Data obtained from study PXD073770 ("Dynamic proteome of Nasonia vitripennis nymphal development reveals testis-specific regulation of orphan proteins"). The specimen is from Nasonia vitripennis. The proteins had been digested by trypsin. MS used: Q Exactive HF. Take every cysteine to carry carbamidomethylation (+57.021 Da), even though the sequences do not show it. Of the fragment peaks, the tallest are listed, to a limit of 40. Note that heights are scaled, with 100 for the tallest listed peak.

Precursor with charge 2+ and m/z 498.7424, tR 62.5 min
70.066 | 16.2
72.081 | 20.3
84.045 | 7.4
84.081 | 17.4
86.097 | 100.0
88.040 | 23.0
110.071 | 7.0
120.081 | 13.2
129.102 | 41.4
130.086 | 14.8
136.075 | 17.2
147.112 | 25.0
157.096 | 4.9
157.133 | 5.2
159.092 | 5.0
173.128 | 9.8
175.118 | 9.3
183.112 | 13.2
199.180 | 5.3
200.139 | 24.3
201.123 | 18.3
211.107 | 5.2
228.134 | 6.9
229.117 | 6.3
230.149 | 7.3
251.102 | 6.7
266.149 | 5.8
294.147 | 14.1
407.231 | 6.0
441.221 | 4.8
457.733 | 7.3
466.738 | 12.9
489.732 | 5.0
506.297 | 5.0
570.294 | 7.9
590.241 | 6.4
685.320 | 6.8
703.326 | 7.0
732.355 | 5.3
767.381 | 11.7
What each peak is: 147.112: y1 +K, 294.147: y2 +M(+15.99), 407.231: y3 +L, 506.297: y4 +V, 441.221: y7++ +LM(+15.99)D, 229.117: b2 +DL, 590.241: b5 +M(+15.99)DV, 703.326: b6 +L, 129.102: y1-H2O, 130.086: y1-NH3, 230.149: y2-CH4SO, 211.107: b2-H2O, 685.320: b6-H2O, 88.040: a1, 201.123: a2, 466.738: precursor-CH4SO++, 489.732: precursor-H2O++, 72.081: Imm-V, 84.081: Imm-K-NH3, 86.097: Imm-L/I
Plausible peptides: {"DLM(+15.99)DVLM(+15.99)K": 0.99}
Modified residues: oxidation on M3 and oxidation on M7
Formula: C41H73N9O15S2
Precursor mass error: +3.5 ppm
Explained intensity: 65%
Bond coverage: 6 of 7
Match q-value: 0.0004
From protein: Actin-related protein 2/3 complex subunit 5 (A0A7M7LUL6)
Residues: 109-116
Residues the ladder does not order: M3-D4